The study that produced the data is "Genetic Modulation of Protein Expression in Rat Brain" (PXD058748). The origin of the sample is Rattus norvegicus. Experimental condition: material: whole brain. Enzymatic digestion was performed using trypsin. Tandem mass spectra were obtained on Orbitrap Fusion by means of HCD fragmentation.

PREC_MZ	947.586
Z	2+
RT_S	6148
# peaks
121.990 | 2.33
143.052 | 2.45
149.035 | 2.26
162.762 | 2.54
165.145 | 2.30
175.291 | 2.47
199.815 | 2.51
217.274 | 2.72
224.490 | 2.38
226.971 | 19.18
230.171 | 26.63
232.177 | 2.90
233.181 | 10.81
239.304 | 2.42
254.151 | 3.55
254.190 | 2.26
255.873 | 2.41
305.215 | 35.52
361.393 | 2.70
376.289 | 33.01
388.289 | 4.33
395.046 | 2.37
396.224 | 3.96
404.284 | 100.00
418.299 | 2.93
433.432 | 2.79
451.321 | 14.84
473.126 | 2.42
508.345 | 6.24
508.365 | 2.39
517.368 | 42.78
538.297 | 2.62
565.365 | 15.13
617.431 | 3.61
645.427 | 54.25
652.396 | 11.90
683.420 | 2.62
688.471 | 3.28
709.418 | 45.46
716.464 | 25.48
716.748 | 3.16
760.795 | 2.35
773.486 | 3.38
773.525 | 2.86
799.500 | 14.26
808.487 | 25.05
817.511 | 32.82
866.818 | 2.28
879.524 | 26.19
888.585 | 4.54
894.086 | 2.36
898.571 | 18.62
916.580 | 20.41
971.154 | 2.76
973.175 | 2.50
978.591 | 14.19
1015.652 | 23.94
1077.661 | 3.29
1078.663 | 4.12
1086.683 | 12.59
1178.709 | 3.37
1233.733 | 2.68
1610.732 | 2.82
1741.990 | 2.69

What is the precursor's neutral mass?
Neutral mass: 1893.157 Da; formula: (m/z − 1.00728) × 2.

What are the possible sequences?
[+304.2071]-VLQATVVAVGSGGK[+304.2071]
Probability: 99%
Alternatives: nothing close

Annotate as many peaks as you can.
{"451.321": "y1", "508.345": "y2", "565.365": "y3", "652.396": "y4", "709.418": "y5", "808.487": "y6", "879.524": "y7", "978.591": "y8", "1077.661": "y9", "1178.709": "y10", "404.284": "b1", "517.368": "b2", "645.427": "b3", "716.464": "b4", "817.511": "b5", "916.580": "b6", "1015.652": "b7", "1086.683": "b8", "799.500": "b5-H2O", "898.571": "b6-H2O", "376.289": "a1", "617.431": "a3", "688.471": "a4", "888.585": "a6", "305.215": "tag ion", "1078.663": "y9 M+1"}